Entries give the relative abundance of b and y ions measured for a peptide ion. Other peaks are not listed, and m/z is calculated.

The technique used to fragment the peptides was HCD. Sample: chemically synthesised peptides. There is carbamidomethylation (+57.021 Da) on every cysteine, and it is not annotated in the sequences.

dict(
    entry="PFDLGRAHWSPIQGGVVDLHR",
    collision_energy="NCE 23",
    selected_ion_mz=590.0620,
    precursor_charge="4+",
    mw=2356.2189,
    peak_list={320.182: (400, "y5^2"), 426.738: (400, "y8^2"), 502.593: (400, "b13^3"), 521.600: (200, "b14^3"), 540.289: (599, "y4"), 540.607: (400, "b15^3"), 584.288: (599, "b10^2"), 639.357: (999, "y5"), 689.357: (799, "b12^2"), 705.040: (400, "y19^3"), 753.386: (400, "b13^2"), 754.063: (200, "y20^3"), 810.408: (999, "b15^2"), 852.469: (599, "y8"), 859.942: (599, "b16^2")}
)

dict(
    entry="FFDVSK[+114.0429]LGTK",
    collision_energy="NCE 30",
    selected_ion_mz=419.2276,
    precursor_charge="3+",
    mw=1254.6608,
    peak_list={147.113: (330, "y1"), 209.637: (20, "y4^2"), 248.160: (200, "y2"), 295.144: (370, "b2"), 305.182: (969, "y3"), 374.222: (90, "y6^2"), 410.171: (589, "b3"), 418.266: (919, "y4"), 423.756: (80, "y7^2"), 509.239: (70, "b4"), 554.803: (50, "y9^2"), 596.271: (20, "b5"), 660.404: (220, "y5"), 747.436: (999, "y6"), 838.409: (20, "b6"), 846.504: (200, "y7"), 961.531: (140, "y8")}
)

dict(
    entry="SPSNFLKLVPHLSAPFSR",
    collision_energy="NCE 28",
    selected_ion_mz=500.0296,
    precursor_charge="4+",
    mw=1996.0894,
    peak_list={175.119: (53, "y1"), 185.092: (197, "b2"), 253.640: (158, "y4^2"), 262.151: (13, "y2"), 289.158: (26, "y5^2"), 386.167: (26, "b4"), 389.216: (53, "y7^2"), 407.564: (158, "b11^3"), 409.219: (53, "y3"), 445.259: (118, "b12^3"), 451.266: (26, "y12^3"), 457.746: (66, "y8^2"), 474.270: (131, "b13^3"), 493.787: (26, "b9^2"), 497.949: (26, "b14^3"), 506.272: (946, "y4"), 533.235: (53, "b5"), 537.984: (26, "y14^3"), 542.313: (39, "b10^2"), 555.806: (66, "y10^2"), 575.998: (79, "y15^3"), 577.309: (210, "y5"), 579.323: (26, "b16^3"), 605.009: (999, "y16^3"), 608.333: (66, "b17^3"), 610.843: (158, "b11^2"), 612.348: (92, "y11^2"), 637.360: (683, "y17^3"), 646.320: (39, "b6"), 664.341: (828, "y6"), 667.385: (39, "b12^2"), 676.396: (131, "y12^2"), 732.938: (66, "y13^2"), 746.420: (26, "b14^2"), 777.425: (302, "y7"), 806.472: (39, "y14^2"), 863.494: (13, "y15^2"), 887.499: (26, "b8"), 907.010: (13, "y16^2"), 914.484: (26, "y8"), 986.567: (26, "b9"), 1011.537: (66, "y9")}
)